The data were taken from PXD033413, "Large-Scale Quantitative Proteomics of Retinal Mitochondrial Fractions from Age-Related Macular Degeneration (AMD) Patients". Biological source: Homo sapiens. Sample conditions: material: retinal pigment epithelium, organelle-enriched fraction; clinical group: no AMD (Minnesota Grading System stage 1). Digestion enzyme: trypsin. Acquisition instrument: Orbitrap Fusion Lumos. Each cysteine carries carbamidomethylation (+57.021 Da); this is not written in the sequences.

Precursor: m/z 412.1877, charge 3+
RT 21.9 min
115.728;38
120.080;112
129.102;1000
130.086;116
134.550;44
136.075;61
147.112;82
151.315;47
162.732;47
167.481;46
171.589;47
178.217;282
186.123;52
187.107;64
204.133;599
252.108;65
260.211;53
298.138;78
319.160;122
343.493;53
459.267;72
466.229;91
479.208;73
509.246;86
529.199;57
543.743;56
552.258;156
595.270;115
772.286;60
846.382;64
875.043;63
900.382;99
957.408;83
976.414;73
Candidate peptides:
  MKENHEFDGK	99%
Modified residues: none
Theoretical neutral mass: 1233.5448 Da
Precursor error: -2.9 ppm
Matched intensity: 72%
Backbone bonds with an ion: 6 of 9
Residues whose order the peaks leave open: K2-H5
Annotation:
115.728;38 (none)
120.080;112 (imm. F)
129.102;1000 (y1-H2O)
130.086;116 (y1-NH3)
134.550;44 (none)
136.075;61 (none)
147.112;82 (y1)
151.315;47 (none)
162.732;47 (none)
167.481;46 (none)
171.589;47 (none)
178.217;282 (none)
186.123;52 (y2-H2O)
187.107;64 (y2-NH3)
204.133;599 (y2)
252.108;65 (int NH)
260.211;53 (none)
298.138;78 (y5^2+)
319.160;122 (y3)
343.493;53 (none)
459.267;72 (none)
466.229;91 (y4)
479.208;73 (y8-H2O^2+)
509.246;86 (int KENH)
529.199;57 (int HEFD)
543.743;56 (y9-NH3^2+)
552.258;156 (y9^2+)
595.270;115 (y5)
772.286;60 (none)
846.382;64 (none)
875.043;63 (none)
900.382;99 (none)
957.408;83 (y8-H2O)
976.414;73 (none)